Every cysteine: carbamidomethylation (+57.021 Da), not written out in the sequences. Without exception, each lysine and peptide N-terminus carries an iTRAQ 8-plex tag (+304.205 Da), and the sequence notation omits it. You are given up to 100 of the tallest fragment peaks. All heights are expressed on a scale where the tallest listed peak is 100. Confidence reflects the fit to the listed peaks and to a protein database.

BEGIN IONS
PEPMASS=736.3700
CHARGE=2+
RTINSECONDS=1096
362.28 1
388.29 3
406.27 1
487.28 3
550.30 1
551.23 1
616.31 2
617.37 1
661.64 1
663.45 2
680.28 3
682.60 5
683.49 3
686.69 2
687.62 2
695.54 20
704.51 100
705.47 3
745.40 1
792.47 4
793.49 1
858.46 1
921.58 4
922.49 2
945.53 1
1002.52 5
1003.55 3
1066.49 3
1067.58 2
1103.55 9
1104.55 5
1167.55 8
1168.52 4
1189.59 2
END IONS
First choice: TGSLEEM(ox)TQR
Match probability: 0.90
Other possibilities: none close
Modifications: oxidation on M7 | Precursor mass error: -2.5 ppm | Intensity explained: 9% | Bond coverage: 4 of 9 | Precursor neutral mass: 1470.725 Da
Annotated peaks: y5 (680.28), y9 (1066.49), b1 (406.27), b3 (550.30), b5 (792.47), b6 (921.58), b5 M+1 (793.49), y9 M+1 (1067.58)

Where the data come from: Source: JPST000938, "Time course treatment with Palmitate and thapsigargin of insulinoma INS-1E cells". The sample was obtained from Rattus rattus. The proteins had been digested by trypsin. Acquisition details: instrument LTQ Orbitrap Velos, fragmentation CID. Low-resolution MS/MS; allow 0.5 m/z on fragment masses.